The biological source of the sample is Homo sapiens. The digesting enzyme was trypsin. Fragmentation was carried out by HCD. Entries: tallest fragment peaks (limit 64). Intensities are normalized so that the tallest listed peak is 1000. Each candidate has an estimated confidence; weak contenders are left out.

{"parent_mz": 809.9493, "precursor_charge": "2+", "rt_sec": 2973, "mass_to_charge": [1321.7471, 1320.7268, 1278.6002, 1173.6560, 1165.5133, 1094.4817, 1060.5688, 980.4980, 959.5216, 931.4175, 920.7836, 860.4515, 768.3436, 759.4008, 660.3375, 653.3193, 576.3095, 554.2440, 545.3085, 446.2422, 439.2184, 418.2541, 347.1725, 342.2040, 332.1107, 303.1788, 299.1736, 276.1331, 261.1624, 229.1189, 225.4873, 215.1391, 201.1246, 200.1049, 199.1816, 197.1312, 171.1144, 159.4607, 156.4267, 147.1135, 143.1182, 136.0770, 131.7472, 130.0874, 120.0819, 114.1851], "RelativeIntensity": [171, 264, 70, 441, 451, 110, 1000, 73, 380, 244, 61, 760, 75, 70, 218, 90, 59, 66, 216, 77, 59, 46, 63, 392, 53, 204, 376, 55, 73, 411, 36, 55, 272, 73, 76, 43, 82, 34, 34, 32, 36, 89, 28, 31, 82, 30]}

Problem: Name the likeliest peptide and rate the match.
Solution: VAQFLTVTVDLEQR
ID confidence: 99%
Next best: none

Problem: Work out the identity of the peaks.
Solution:
120.0819: immonium F
143.1182: a2
171.1144: b2
197.1312: internal LT-H2O
200.1049: internal AQ
201.1246: internal TV
215.1391: internal LT
229.1189: internal DL
261.1624: internal FL
299.1736: b3
303.1788: y2
347.1725: internal AQF
446.2422: b4
545.3085: y4
660.3375: y5
759.4008: y6
860.4515: y7
959.5216: y8
1060.5688: y9
1173.6560: y10
1320.7268: y11

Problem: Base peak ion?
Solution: The peak at m/z 1060.5688 belongs to y9, i.e. the last 9 residues (TVTVDLEQR), charge 1+.

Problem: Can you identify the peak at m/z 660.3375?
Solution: m/z 660.3375 is labelled y5, which refers to the last 5 residues (DLEQR), charge 1+.